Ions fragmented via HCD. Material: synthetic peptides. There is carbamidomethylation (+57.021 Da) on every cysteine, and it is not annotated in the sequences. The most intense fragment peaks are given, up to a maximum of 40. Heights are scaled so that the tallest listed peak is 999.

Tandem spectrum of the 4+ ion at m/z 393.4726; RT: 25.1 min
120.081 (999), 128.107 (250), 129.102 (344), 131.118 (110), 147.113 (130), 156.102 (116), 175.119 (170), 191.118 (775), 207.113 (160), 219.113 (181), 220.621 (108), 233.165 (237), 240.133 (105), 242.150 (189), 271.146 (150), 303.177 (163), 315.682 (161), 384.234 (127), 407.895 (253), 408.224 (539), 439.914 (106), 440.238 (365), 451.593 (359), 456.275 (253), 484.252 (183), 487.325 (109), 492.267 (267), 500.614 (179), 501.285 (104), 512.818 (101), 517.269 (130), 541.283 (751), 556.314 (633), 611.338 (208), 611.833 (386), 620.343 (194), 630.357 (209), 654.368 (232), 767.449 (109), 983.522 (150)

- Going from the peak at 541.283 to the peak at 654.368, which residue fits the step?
  For a gap of 113.085, the match is leucine or isoleucine (L/I), with residue mass 113.084.

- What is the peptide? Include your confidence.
  1. AFIQKSELITHQR: 0.99

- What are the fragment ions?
  - imm F, 120.081
- y1, 175.119
- a2, 191.118
- b2, 219.113
- y3^2, 220.621
- int IQ, 242.150
- y4^2, 271.146
- y2, 303.177
- y6^2, 384.234
- y3, 440.238
- y11^3, 451.593
- y8^2, 492.267
- y12^3, 500.614
- y4, 541.283
- y9^2, 556.314
- y10-18^2, 611.338
- y10-17^2, 611.833
- y10^2, 620.343
- y5, 654.368
- y6, 767.449
- y8, 983.522

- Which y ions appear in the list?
  y1, y2, y3, y4, y5, y6, y8, y9, y10, y11 and y12.

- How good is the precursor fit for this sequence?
  The theoretical m/z is 393.4730, which gives an error of -0.9 ppm.

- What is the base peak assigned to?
  m/z 120.081 is identified as imm F, representing the immonium ion of phenylalanine.